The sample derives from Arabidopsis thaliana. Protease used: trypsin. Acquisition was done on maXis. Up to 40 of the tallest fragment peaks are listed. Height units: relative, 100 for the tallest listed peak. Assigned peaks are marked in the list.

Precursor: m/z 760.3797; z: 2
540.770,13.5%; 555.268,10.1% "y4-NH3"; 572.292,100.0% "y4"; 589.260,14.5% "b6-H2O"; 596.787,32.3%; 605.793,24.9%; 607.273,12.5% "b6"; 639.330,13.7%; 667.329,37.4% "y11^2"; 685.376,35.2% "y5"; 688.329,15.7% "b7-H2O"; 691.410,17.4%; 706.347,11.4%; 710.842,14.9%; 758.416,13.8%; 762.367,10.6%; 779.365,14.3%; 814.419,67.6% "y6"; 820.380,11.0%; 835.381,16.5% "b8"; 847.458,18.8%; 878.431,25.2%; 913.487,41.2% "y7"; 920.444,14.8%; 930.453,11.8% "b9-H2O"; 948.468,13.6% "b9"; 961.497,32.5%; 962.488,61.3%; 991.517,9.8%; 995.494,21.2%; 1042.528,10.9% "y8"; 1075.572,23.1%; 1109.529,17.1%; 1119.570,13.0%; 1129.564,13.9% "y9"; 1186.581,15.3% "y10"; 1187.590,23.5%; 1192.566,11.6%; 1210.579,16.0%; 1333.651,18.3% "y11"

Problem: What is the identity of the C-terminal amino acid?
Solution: Arginine (R)

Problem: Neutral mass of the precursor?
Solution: From (m/z − 1.00728) × 2 we get 1518.745 Da.

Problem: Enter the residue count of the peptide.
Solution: Its length is 13 residues.

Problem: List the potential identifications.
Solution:
* SVFGSEVELPWNR, probability 0.99